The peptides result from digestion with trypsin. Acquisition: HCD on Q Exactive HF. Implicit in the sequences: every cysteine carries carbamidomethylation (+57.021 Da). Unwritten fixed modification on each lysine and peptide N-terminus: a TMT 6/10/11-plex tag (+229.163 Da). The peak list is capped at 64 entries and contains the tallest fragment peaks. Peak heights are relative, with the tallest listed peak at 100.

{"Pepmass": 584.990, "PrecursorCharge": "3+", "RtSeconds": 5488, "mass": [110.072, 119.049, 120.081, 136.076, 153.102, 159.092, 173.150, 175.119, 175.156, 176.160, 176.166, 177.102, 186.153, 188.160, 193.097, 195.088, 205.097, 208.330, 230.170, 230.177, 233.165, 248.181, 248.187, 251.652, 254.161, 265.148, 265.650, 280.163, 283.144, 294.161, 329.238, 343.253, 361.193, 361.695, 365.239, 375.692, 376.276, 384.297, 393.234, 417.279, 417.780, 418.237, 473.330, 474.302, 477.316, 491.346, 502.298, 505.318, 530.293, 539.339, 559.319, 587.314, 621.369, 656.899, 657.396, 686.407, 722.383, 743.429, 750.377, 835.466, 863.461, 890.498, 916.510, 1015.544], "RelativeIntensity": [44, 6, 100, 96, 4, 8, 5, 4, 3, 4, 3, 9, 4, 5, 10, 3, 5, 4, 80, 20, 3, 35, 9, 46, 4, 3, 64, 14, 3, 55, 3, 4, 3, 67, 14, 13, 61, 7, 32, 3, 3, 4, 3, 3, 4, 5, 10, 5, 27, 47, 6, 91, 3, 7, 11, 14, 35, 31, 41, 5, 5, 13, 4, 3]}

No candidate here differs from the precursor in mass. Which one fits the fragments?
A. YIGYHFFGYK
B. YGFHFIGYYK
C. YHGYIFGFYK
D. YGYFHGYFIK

YHGYIFGFYK, choice C.

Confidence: high
What each peak is: 110.072 imm(H), 120.081 imm(F), 136.076 imm(Y), 177.102 FG-CO internal, 195.088 HG internal, 205.097 FG internal, 230.170 intact tag, 265.650 b2 2+, 294.161 b3 2+, 365.239 a1, 375.692 b4 2+, 376.276 y1, 393.234 b1, 502.298 y6 2+, 530.293 b2, 539.339 y2, 559.319 a3, 587.314 b3, 686.407 y3, 722.383 a4, 743.429 y4, 750.377 b4, 835.466 a5, 863.461 b5, 890.498 y5